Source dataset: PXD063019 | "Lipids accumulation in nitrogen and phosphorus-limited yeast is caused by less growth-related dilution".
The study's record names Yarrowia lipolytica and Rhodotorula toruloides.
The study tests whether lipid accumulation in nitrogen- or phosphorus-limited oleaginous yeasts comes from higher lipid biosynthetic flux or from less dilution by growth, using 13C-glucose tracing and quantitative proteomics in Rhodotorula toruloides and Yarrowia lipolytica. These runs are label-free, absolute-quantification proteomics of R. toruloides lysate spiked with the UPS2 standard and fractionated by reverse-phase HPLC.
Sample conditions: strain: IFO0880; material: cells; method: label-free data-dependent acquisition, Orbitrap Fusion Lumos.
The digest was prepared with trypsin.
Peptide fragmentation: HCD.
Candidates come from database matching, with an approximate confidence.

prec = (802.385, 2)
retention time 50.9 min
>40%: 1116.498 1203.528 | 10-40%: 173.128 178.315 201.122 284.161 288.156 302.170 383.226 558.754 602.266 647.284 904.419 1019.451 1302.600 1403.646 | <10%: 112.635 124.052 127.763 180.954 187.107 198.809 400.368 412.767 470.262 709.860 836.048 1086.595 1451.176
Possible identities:
* TVTVSPDGSLC[Nethylmaleimide]ASGGK (very likely)
PTMs: N-ethylmaleimide on C11; Chemical formula: C66H110N18O26S; Cleavages seen: 7 of 15; Measured neutral mass: 1602.755 Da; Stretches of unproven order: T1-V2, G8-L10, C11-K16
Fragment assignments: 1116.498 (y(11)) | 1203.528 (y(12)) | 173.128 (a(2)) | 201.122 (b(2)) | 1403.646 (y(14)) | 284.161 (b(3)-H2O) | 904.419 (y(9)) | 302.170 (b(3)) | 1302.600 (y(13)) | 558.754 (y(11)++) | 602.266 (y(12)++) | 383.226 (b(4)-H2O) | 288.156 (internal TVS) | 647.284 (y(6)) | 1019.451 (y(10)) | 187.107 (y(2)-NH3) | 470.262 (b(5)-H2O)